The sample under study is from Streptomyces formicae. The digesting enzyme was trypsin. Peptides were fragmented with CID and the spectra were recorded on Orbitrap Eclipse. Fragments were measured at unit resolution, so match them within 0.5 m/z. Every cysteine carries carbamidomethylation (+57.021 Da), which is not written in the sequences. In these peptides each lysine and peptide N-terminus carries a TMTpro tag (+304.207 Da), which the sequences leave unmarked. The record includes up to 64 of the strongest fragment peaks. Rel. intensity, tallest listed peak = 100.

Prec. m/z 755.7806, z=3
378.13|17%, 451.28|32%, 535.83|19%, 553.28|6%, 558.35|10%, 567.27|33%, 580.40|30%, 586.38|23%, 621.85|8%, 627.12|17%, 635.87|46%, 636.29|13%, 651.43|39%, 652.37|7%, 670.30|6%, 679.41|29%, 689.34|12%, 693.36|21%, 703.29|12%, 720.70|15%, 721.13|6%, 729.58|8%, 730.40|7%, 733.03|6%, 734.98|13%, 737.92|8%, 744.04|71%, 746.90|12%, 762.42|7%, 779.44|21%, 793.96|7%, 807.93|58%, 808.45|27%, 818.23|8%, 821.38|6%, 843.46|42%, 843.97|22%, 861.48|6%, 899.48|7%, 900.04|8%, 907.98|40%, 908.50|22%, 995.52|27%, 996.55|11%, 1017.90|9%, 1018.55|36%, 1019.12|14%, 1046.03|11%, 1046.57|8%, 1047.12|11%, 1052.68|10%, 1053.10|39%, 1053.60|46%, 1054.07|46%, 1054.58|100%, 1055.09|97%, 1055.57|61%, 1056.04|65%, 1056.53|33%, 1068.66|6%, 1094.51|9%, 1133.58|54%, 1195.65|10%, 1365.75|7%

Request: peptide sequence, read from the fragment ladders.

Precursor (3+) at m/z 755.7806: neutral mass 2264.320 Da.

y series (read from the C-terminus; start 19.018, water plus a proton):
y1 451.28: +432.26 = K(+304.21)
y2 580.40: +129.12 = E
y3 651.43: +71.03 = A
y4 779.44: +128.01 = Q
y5 908.50: +129.06 = E
y6 995.52: +87.02 = S
y7 1094.51: +98.99 = V
y8 1195.65: +101.14 = T
y10 1365.75: +170.10 = a mass that would fit A + V, or G + L/I
MH+ exceeds the last y ion by 899.58, corresponding to a mass that would fit K(+304.21) + Y, after taking off the terminal +304.21

These steps get as far as <899.58><170.10>TVSEQAEK, leaving the gaps open.

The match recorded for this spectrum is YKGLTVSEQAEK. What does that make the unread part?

[+304.2071]-YK[+304.2071] weighs 899.573, for the gap of 899.58.
GL weighs 170.106, for the gap of 170.10.
Total: 2264.320 Da calculated, 2264.320 Da from the precursor.

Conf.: 99%
Peak assignments: 744.04 b8++; 807.93 b9++; 635.87 b6++; 843.46 b10++; 907.98 b11++; 651.43 y3; 451.28 y1; 580.40 y2; 679.41 b7++; 995.52 y6; 586.38 b5++; 908.50 y5; 779.44 y4; 535.83 b4++; 627.12 b6-H2O++; 734.98 b8-H2O++; 996.55 y6 13C; 1195.65 y8; 1052.68 b4-H2O; 1094.51 y7; 1365.75 y10; 762.42 y4-NH3; 652.37 y3 13C